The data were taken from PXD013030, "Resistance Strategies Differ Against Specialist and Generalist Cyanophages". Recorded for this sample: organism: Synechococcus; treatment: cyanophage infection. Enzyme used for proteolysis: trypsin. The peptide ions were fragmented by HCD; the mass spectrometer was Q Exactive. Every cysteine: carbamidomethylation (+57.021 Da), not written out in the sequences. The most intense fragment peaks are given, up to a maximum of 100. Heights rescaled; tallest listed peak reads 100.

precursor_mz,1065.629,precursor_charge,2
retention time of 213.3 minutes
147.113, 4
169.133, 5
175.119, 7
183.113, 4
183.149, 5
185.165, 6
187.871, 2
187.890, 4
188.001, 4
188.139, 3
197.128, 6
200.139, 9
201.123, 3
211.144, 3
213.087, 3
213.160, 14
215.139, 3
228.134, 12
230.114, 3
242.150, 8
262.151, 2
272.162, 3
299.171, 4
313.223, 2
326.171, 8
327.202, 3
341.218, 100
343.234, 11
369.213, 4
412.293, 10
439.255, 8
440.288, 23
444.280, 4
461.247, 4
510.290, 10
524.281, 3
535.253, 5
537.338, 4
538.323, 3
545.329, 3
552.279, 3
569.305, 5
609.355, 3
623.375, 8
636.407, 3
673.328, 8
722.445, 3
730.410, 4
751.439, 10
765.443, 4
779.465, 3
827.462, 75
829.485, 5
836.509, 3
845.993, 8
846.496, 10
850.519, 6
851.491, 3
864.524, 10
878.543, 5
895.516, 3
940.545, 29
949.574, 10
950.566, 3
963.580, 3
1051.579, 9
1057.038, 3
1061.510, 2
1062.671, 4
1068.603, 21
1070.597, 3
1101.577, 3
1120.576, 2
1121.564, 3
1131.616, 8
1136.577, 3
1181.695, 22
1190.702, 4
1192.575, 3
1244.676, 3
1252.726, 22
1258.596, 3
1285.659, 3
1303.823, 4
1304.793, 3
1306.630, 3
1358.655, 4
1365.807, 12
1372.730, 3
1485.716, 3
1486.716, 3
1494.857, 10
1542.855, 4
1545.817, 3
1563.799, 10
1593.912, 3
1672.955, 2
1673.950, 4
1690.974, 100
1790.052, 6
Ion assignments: y1 at 147.113 | y3 at 343.234 | y4 at 444.280 | y5 at 545.329 | y7 at 730.410 | y8 at 827.462 | y9 at 940.545 | y10 at 1068.603 | y11 at 1181.695 | y12 at 1252.726 | y13 at 1365.807 | y14 at 1494.857 | y15 at 1593.912 | y16 at 1690.974 | y16++ at 845.993 | y17 at 1790.052 | y17++ at 895.516 | b2 at 213.160 | b3 at 341.218 | b4 at 440.288 | b5 at 537.338 | b6 at 636.407 | b7 at 765.443 | b8 at 878.543 | b9 at 949.574 | b11 at 1190.702 | y10-NH3 at 1051.579 | y16-H2O at 1672.955 | y16-NH3 at 1673.950 | a2 at 185.165 | a3 at 313.223 | a4 at 412.293 | int(VP-CO) at 169.133 | int(LP-CO) at 183.149 | int(VP) at 197.128 | int(QV-CO) at 200.139 | int(LP) at 211.144 | int(QV) at 228.134 | int(QT) at 230.114 | int(LQ) at 242.150 | int(PVE) at 326.171 | int(PVEL) at 439.255 | int(PVELA) at 510.290 | int(PVELAL) at 623.375 | y16++ 13C at 846.496
Rank 1: VLQVPVELALQLPGQTTPVK, 0.99
Mods: none; Chemical formula: C98H168N24O28; Calculated mass: 2129.2460 Da; Explained intensity: 74%; Bonds covered: 16 of 19; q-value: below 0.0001; Precursor neutral mass: 2129.243 Da; Order taken from the database: V1-L2, G14-Q15, P18-V19